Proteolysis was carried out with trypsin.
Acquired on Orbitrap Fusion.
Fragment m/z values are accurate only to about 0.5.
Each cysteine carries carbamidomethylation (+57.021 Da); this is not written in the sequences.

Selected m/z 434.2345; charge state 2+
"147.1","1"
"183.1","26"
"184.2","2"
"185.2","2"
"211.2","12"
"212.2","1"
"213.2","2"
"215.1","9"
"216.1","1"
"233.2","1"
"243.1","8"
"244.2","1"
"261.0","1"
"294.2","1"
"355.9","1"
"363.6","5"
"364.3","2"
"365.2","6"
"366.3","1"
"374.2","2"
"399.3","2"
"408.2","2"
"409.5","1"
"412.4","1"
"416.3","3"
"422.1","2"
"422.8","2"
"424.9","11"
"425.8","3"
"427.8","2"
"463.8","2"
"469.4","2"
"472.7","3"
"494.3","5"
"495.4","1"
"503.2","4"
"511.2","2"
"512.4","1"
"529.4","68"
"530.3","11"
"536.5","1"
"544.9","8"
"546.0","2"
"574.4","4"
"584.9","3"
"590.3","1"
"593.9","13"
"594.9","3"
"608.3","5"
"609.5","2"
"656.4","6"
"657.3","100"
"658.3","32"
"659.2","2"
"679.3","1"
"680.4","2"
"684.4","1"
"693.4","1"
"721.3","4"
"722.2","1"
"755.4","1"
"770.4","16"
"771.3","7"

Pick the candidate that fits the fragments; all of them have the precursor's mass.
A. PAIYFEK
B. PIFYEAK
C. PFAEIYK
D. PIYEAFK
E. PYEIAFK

Option D, PIYEAFK. Matches (b and y ions) = 4 for A, 5 for B, 4 for C, 11 for D and 8 for E.

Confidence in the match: almost certain
Marked peaks:
- a2, 183.1
- b2, 211.2
- y3, 365.2
- y3 13C, 366.3
- y4, 494.3
- y4 13C, 495.4
- b4, 503.2
- b5, 574.4
- y5, 657.3
- y5 13C, 658.3
- b6, 721.3
- b6 13C, 722.2
- y6, 770.4
- y6 13C, 771.3